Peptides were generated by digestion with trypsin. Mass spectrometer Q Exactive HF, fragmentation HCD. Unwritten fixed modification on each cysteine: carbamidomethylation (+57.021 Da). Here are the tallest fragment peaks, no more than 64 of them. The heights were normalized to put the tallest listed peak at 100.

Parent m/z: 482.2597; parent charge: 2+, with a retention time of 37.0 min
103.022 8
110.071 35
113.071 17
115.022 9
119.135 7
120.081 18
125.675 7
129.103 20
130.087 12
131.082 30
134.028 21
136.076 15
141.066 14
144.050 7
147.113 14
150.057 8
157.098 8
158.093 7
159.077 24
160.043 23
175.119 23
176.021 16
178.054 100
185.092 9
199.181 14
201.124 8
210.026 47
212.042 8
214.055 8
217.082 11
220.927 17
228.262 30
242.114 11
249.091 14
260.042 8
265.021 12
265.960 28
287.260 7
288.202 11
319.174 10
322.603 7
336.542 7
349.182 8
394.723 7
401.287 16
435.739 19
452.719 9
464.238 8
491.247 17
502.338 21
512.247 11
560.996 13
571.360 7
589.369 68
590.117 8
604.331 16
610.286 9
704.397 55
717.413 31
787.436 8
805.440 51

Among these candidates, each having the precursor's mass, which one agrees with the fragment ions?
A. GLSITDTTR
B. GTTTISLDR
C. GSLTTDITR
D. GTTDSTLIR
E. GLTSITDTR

Answer: D, GTTDSTLIR.

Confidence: almost certain
Peak labels: 175.12: y1 +R; 288.20: y2 +I; 401.29: y3 +L; 502.34: y4 +T; 589.37: y5 +S; 704.40: y6 +D; 805.44: y7 +T; 159.08: b2 +GT; 158.09: y1-NH3; 571.36: y5-H2O; 787.44: y7-H2O; 141.07: b2-H2O; 242.11: b3-H2O; 131.08: a2